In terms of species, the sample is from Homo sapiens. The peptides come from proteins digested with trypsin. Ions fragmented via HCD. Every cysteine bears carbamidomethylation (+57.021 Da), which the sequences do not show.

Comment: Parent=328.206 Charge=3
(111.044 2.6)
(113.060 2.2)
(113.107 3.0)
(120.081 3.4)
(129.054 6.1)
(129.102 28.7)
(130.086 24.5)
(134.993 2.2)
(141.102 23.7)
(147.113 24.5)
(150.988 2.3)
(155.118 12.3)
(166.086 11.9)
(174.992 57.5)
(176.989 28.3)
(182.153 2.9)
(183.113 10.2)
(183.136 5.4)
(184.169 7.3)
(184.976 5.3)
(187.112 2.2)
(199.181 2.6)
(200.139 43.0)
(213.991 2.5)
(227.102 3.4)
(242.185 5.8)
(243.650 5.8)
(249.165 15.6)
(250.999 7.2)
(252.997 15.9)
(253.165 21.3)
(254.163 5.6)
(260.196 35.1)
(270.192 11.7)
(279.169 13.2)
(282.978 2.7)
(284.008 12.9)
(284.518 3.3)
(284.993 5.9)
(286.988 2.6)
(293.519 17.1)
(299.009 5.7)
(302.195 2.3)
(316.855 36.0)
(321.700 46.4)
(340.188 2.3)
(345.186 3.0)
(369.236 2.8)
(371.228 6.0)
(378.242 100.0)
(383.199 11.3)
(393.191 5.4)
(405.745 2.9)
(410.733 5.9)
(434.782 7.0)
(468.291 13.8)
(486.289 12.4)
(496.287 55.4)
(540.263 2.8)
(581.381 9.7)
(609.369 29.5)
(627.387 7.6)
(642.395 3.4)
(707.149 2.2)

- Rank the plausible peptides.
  {"NIIRPQ[+0.9840]LK": "99%"}

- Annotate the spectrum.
  y1 = 147.113, y2 = 260.196, y4 = 486.289, y4++ = 243.650, y5 = 642.395, y5++ = 321.700, y6++ = 378.242, y7++ = 434.782, b4++ = 249.165, y1-H2O = 129.102, y1-NH3 = 130.086, y2-H2O = 242.185, y3-H2O = 371.228, a2 = 200.139, int. PQ[+0.9840]L = 340.188, int. IRPQ[+0.9840] = 496.287

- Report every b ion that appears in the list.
  b4.

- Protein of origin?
  Exosome complex component 10 (EXOSC10, Q01780), residues 179 to 186.

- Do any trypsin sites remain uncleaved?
  None.